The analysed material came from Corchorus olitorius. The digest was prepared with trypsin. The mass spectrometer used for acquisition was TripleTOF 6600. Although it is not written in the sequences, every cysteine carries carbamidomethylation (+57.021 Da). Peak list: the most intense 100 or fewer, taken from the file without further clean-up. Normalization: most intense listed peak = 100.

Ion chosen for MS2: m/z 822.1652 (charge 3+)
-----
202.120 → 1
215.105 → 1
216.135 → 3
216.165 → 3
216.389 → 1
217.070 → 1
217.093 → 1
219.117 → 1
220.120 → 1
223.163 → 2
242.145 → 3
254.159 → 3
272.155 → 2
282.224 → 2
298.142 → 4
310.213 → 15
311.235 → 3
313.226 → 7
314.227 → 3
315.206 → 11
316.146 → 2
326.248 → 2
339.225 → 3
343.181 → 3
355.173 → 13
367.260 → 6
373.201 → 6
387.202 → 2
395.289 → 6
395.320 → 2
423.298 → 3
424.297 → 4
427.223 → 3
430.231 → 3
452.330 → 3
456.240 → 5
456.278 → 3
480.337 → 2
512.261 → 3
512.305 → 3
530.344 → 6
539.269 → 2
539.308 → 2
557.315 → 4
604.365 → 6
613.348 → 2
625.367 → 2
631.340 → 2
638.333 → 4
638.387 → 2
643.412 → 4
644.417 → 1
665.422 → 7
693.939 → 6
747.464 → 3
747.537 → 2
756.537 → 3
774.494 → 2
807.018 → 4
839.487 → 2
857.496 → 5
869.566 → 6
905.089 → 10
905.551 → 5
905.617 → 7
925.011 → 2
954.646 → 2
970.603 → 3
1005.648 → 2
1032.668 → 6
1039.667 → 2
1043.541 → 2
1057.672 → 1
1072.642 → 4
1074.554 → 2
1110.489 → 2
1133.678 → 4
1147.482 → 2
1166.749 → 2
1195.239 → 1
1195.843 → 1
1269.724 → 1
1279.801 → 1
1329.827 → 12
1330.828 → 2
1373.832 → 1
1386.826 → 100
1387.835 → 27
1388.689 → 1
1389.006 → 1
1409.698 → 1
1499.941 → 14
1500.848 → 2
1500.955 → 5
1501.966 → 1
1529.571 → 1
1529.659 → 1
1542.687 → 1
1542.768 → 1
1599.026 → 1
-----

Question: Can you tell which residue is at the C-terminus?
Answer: That is lysine (K).

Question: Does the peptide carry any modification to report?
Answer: No modification to report.

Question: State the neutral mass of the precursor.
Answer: Mass (neutral) 2463.474 Da, computed as (m/z − 1.00728) × 3.

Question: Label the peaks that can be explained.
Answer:
y_3 +PAK 315.206
y_5 +SK 530.344
y_6 +L 643.412
y_8 +LL 869.566
y_9 +Y 1032.668
y_10 +T 1133.678
y_12 +PV 1329.827
y_12++ 665.422
y_13 +G 1386.826
y_13++ 693.939
y_14 +I 1499.941
y_15++ +L 807.018
y_17++ +PV 905.089
y_18++ +V 954.646
b_3 +ALG 242.145
b_5 +VD 456.240
b_6 +T 557.315
y_5-H2O 512.305
b_6-H2O 539.269
b_7-H2O 638.333
internal VD 215.105
internal SK 216.135
internal PVL 310.213
internal VLI 326.248
internal PVLI 423.298
y_6 iso1 644.417
y_12 iso1 1330.828
y_13 iso1 1387.835
y_14 iso1 1500.955
y_14 iso2 1501.966

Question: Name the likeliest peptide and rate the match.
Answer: ALGVDTVPVLIGPVTYLLLSKPAK
How sure: almost certain
Next best: n/a

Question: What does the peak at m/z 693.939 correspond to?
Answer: At m/z 693.939: y_13++, corresponding to the last 13 residues (GPVTYLLLSKPAK), charge 2+.

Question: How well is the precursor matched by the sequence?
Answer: The theoretical value, m/z 822.1645, yields a relative error of +0.9 ppm.

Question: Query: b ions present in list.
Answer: b3, b5 and b6.